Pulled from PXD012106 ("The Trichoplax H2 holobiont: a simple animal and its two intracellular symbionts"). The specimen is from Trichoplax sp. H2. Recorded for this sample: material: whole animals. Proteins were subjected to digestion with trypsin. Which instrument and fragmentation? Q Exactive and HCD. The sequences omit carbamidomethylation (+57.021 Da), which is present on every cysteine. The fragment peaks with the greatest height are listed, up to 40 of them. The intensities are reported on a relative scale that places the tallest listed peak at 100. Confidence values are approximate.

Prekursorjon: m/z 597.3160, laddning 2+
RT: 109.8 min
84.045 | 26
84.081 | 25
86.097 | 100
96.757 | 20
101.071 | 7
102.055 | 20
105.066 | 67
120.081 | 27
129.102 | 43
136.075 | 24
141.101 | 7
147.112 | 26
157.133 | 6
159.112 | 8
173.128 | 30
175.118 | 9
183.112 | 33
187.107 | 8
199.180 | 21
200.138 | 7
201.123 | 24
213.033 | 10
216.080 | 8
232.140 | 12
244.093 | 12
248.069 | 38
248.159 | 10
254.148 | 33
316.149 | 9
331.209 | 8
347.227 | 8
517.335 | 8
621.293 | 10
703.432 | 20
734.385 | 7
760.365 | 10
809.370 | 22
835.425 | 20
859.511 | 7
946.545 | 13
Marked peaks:
147.11  y1 +K
248.16  y2 +T
347.23  y3 +V
517.34  y5 +GI
703.43  y7 +VS
946.55  y10 +SGV
248.07  b2 +SC
129.10  y1-H2O
84.08  immonium K-NH3
86.10  immonium L/I
Candidate sequences:
1) SCSGVVSGIVTK, probability 0.99
Modifications: only the fixed ones
Molecular formula: C49H88N14O18S
Calculated monoisotopic mass: 1192.6122 Da
Bond coverage: 6 of 11
From protein: TOG domain-containing protein (TRIADDRAFT_51833, B3RL06)
Residues the ladder does not order: S1-C2, S3-V5, V6-S7, G8-I9